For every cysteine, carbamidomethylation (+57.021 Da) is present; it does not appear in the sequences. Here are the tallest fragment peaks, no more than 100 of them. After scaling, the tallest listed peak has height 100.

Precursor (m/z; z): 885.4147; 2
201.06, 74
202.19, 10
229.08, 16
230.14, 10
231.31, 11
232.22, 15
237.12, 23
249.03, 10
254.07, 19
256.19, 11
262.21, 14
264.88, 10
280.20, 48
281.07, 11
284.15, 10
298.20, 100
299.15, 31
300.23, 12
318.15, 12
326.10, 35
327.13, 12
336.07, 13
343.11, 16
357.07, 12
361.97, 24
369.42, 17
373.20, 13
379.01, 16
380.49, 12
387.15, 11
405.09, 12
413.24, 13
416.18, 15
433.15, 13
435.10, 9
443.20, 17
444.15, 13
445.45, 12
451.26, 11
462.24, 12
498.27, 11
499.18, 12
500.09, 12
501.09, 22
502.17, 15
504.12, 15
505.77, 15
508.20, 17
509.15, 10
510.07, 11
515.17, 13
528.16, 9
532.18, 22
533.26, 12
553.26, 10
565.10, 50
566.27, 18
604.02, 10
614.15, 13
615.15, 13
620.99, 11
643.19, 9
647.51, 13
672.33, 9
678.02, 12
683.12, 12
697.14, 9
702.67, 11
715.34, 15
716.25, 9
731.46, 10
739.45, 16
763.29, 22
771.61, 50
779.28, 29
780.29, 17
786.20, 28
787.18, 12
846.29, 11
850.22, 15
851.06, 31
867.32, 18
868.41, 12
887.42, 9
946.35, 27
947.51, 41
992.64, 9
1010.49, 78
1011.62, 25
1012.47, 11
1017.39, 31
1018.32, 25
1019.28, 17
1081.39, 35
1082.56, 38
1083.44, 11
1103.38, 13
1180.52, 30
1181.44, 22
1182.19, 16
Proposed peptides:
* DIPVTYACATLGEM[Oxidation]GR - 99%
Formula: C74H120N20O26S2
Error: +1.4 ppm
Share of listed intensity explained: 31%
Bonds covered: 7 of 15
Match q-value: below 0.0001
Precursor neutral mass: 1768.815 Da
Residues whose order the peaks leave open: D1-I2, V4-Y6, C8-A9, T10-L11, G12-E13, M14-R16
Fragment assignments: y3 = 379.01; y5 = 565.10; y7 = 779.28; y9 = 1010.49; y9²⁺ = 505.77; y10 = 1081.39; y14²⁺ = 771.61; b2 = 229.08; b3 = 326.10; a2 = 201.06; a3 = 298.20; a5 = 498.27; b5-H2O or y4 = 508.20; y5 isotope = 566.27; y7 isotope = 780.29; y9 isotope = 1011.62

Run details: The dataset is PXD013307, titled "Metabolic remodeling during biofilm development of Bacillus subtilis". Organism(s): Bacillus subtilis subsp. subtilis NCIB 3610 = ATCC 6051 = DSM 10. Conditions of this sample: strain: NCIB 3610; material: pellicle biofilm cells; time: 28 h. The digest was prepared with trypsin. The fragments were produced by HCD. Fragment tolerance: 0.5 m/z.